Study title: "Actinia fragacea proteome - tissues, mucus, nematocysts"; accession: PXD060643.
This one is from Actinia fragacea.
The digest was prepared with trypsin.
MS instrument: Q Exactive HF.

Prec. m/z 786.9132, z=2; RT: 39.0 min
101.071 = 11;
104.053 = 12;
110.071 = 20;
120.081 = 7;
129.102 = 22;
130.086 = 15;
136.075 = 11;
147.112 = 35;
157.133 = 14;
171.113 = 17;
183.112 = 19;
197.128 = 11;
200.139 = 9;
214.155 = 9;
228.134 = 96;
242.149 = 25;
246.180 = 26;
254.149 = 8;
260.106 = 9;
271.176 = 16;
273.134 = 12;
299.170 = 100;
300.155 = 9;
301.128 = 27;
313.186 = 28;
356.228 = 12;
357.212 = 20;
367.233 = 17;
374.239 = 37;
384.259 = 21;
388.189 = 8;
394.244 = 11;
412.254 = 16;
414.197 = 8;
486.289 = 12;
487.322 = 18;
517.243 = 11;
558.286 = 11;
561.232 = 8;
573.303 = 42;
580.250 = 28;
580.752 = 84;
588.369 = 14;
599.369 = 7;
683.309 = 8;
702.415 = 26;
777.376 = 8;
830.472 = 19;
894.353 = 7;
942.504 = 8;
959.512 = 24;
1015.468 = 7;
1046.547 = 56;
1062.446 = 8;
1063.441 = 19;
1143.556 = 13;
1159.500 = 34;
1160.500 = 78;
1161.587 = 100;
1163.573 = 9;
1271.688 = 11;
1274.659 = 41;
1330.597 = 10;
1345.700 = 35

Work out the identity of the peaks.
147.112 y(1); 246.180 y(2); 374.239 y(3); 487.322 y(4); 588.369 y(5); 702.415 y(6); 830.472 y(7); 959.512 y(8); 1046.547 y(9); 1274.659 y(11); 1345.700 y(12); 228.134 b(3); 299.170 b(4); 412.254 b(5); 129.102 y(1)-H2O; 130.086 y(1)-NH3; 356.228 y(3)-H2O; 357.212 y(3)-NH3; 1143.556 y(10)-H2O; 394.244 b(5)-H2O; 101.071 a(2); 200.139 a(3); 271.176 a(4); 384.259 a(5); 171.113 int. AV; 214.155 int. IQ-CO; 242.149 int. IQ; 300.155 int. ALD

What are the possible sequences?
GAVALDSEQNTIQVK
Estimated confidence: 99%

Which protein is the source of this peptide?
Transcription elongation factor SPT5 (LOC116293824, A0A6P8HWX2, Actinia tenebrosa), residues 558 to 572.

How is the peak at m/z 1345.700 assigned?
m/z 1345.700 corresponds to y(12), i.e. the last 12 residues (ALDSEQNTIQVK), charge 1+.

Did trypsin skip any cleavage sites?
It has none.